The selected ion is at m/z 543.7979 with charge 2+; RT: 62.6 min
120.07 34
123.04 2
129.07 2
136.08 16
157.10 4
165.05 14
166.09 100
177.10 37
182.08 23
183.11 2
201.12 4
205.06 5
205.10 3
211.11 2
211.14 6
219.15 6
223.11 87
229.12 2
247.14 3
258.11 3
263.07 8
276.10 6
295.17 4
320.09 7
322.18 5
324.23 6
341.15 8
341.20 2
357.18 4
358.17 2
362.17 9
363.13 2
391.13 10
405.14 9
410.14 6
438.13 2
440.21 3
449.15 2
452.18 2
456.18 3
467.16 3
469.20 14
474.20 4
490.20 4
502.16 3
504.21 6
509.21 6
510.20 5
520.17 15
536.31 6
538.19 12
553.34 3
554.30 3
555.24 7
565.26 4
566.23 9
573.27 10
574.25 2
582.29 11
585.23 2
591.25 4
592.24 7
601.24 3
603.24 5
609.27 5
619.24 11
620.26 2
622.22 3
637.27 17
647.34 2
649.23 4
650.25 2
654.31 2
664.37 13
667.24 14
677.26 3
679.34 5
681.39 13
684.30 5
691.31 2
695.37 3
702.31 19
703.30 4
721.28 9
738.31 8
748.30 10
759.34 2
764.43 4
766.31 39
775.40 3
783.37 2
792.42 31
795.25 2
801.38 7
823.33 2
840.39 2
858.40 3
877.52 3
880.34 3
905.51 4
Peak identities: 182.08 y1; 295.17 y2; 211.14 b2; 324.23 b3; 536.31 b5; 664.37 b6; 792.42 b7; 905.51 b8; 647.34 b6-NH3; 775.40 b7-NH3; 764.43 a7; 877.52 a8; 136.08 imm. Y
ID: LPIPDQQLY
Chance of being right: 90%
Modified residues: none
Chemical formula: C51H79N11O15
Monoisotopic mass: 1085.5757 Da
Precursor mass error: +5.1 ppm
Matched intensity: 14%
Backbone bonds with an ion: 6 of 8
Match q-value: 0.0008
From protein: Phosphatidylinositol-3,5-bisphosphate 3-phosphatase MTMR4 (MTMR4, Q9NYA4)
Taxon: Homo sapiens
Measured neutral mass: 1085.581 Da
Order not shown by the fragments: L1-P2, P4-D5
Probably co-isolated: VFDM[Oxidation]GAEVGF (2+, m/z 544.24): 166.09 y1; 223.11 y2; 247.14 b2; 322.18 y3; 362.17 b3; 509.21 b4; 566.23 b5; 637.27 b6; 766.31 b7

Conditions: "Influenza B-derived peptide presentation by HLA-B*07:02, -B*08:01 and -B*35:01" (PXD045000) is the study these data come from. Species sampled: Homo sapiens. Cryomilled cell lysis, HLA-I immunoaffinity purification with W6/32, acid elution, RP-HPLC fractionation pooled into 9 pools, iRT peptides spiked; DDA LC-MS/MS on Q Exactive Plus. Protease treatment was omitted before the peptides were measured.